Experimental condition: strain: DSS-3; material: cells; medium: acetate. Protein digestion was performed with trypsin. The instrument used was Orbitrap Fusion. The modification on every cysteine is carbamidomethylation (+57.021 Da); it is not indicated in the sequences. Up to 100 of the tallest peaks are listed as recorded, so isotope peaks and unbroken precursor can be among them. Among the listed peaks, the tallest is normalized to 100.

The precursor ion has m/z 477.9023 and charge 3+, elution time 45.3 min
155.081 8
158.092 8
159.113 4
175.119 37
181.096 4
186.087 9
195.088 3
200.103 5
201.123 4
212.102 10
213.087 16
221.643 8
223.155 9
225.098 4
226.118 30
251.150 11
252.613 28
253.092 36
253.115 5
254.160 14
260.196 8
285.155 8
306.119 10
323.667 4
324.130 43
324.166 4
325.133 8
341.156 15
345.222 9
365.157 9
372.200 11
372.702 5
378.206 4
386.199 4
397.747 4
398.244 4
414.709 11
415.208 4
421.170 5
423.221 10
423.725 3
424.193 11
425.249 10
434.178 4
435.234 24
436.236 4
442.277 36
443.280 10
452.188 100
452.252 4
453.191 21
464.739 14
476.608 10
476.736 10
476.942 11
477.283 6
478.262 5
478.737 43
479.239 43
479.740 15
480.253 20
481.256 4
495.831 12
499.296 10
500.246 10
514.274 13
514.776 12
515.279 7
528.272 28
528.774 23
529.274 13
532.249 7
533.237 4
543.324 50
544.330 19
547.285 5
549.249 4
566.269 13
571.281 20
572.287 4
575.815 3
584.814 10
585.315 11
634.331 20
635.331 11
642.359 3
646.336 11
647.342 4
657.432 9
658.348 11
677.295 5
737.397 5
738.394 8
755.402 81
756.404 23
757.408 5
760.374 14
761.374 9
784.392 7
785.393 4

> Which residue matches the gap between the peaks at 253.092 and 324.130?
Observed 71.038, residue mass 71.037, matched to alanine (A).

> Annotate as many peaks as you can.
{"175.119": "y(1)", "345.222": "y(3)", "442.277": "y(4)", "221.643": "y(4)++", "543.324": "y(5)", "658.348": "y(6)", "755.402": "y(7)", "378.206": "y(7)++", "253.092": "b(2)", "324.130": "b(3)", "452.188": "b(4)", "677.295": "b(6)", "158.092": "y(1)-NH3", "425.249": "y(4)-NH3", "737.397": "y(7)-H2O", "306.119": "b(3)-H2O", "434.178": "b(4)-H2O", "225.098": "a(2)", "424.193": "a(4)", "155.081": "internal PG", "200.103": "internal AQ", "213.087": "internal PD", "226.118": "internal QP", "325.133": "b(3) isotope", "443.280": "y(4) isotope", "453.191": "b(4) isotope", "544.330": "y(5) isotope", "756.404": "y(7) isotope", "757.408": "y(7) 2nd isotope"}

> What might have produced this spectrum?
DHAQPQPDTPGLR
Confidence in the match: confident
Other candidates: none close
Apparently also in the isolation window: VRDEAVGGPNPYR (3+, m/z 477.24): y(3) 435.234, b(4) 500.246, b(5) 571.281, y(7) 760.374, b(8) 784.392